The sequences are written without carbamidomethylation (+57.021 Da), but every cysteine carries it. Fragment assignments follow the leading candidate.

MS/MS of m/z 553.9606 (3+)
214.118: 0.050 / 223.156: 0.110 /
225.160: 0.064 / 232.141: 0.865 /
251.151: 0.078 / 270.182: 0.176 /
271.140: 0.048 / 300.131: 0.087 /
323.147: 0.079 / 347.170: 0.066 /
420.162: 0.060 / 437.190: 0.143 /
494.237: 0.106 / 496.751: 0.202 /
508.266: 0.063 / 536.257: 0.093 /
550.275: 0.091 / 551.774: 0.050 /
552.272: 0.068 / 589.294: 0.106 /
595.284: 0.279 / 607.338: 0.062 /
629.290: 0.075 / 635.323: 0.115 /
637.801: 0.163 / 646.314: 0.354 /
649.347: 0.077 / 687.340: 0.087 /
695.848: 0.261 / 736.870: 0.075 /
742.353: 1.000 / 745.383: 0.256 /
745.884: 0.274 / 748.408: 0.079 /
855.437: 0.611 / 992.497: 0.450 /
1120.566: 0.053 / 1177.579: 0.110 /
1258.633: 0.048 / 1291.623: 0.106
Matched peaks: [(232.141, "y2+ +GR"), (347.170, "y3+ +D"), (494.237, "y4+ +F"), (595.284, "y5+ +T"), (742.353, "y6+ +F"), (855.437, "y7+ +I"), (992.497, "y8+ +H"), (496.751, "y8++"), (1120.566, "y9+ +Q"), (1177.579, "y10+ +G"), (589.294, "y10++"), (1291.623, "y11+ +N"), (646.314, "y11++"), (695.848, "y12++ +V"), (745.383, "y13++ +V"), (270.182, "b3+ +AVV"), (551.774, "y9-H2O++"), (552.272, "y9-NH3++"), (637.801, "y11-NH3++"), (687.340, "y12-NH3++"), (736.870, "y13-NH3++"), (214.118, "int(VN)"), (223.156, "int(HI-CO)"), (251.151, "int(HI)"), (271.140, "int(VNG)"), (300.131, "int(NGQ)"), (323.147, "int(GQH)"), (437.190, "int(NGQH)"), (745.884, "y13++ 13C")]
Peptide call: AVVVNGQHIFTFDGR [99%]
Mods: none
Formula: C75H114N22O21
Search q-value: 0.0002
Taxon: Galleria mellonella
Measured neutral mass: 1658.860 Da
Order taken from the database: A1-V2, G14-R15

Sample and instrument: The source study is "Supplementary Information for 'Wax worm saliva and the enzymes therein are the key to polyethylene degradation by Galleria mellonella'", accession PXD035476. The sample comes from Galleria mellonella. Sample conditions: material: saliva; time: larva; medium: beeswax. Peptides were produced with trypsin as the protease. For these measurements the instrument was Q Exactive HF.